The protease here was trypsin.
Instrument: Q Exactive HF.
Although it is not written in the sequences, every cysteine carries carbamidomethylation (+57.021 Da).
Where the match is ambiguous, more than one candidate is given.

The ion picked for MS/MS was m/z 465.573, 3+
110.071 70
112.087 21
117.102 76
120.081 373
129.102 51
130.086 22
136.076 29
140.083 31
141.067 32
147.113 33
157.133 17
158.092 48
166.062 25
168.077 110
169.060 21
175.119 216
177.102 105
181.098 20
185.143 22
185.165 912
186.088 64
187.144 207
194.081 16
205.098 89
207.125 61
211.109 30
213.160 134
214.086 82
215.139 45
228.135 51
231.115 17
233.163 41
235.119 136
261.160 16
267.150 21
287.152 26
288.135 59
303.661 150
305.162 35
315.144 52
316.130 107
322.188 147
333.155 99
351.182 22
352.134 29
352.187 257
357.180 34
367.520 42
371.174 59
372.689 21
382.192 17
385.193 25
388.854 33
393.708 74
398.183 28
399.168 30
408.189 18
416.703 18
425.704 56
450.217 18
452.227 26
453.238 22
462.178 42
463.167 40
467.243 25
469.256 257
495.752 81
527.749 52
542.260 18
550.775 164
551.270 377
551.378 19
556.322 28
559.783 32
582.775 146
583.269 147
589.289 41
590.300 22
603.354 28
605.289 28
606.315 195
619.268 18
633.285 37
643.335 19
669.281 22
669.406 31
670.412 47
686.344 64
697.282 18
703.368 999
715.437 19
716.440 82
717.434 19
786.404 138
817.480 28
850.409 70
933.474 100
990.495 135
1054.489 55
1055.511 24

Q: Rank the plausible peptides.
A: LVQGFM[Oxidation]PHFFR - 0.99

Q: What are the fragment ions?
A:
y1: 175.119
y2: 322.188
y3: 469.256
y4: 606.315
y4^2+: 303.661
y5: 703.368
y5^2+: 352.187
y6: 850.409
y6^2+: 425.704
y8: 1054.489
y8^2+: 527.749
b2: 213.160
y1-NH3: 158.092
y2-NH3: 305.162
y3-NH3: 452.227
y4-NH3: 589.289
y5-NH3: 686.344
y6-CH4SO: 786.404
y6-CH4SO^2+: 393.708
y7-CH4SO: 933.474
y8-CH4SO: 990.495
y8-CH4SO^2+: 495.752
y9-NH3^2+: 583.269
b9-H2O: 1055.511
a2: 185.165
int. GF-CO: 177.102
int. QG: 186.088
int. GF: 205.098
int. PH-CO: 207.125
int. VQ: 228.135
int. PH: 235.119
int. QGF: 333.155
int. GFM[Oxidation]: 352.134
imm. H: 110.071
imm. R-NH3: 112.087
imm. F: 120.081